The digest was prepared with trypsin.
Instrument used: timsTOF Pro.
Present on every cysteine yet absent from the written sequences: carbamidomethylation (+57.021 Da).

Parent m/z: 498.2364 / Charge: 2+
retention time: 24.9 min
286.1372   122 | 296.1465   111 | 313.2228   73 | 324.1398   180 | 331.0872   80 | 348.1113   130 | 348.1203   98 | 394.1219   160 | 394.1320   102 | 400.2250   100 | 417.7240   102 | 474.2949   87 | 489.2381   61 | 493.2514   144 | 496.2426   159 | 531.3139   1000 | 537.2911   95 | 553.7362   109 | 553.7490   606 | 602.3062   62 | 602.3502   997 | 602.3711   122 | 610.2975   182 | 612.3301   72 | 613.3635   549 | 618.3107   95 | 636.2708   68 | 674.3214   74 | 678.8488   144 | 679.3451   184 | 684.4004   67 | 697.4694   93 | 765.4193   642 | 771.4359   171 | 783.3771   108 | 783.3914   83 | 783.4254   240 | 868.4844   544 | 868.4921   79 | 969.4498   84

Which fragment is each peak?
474.29 y4; 531.31 y5 +G; 602.35 y6 +A; 765.42 y7 +Y; 394.12 b3 +DDY; 489.24 p-H2O++; 286.14 internal-GLD

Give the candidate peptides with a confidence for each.
DDYAGLDVK
Conf.: 98%

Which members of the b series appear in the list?
b3.

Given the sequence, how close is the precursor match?
The expected m/z is 498.2376, making the error -2.5 ppm.

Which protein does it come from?
Aminopeptidase (CCNA_02933, A0A0H3CBT6), residues 170 to 178.

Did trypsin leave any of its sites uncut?
None were missed.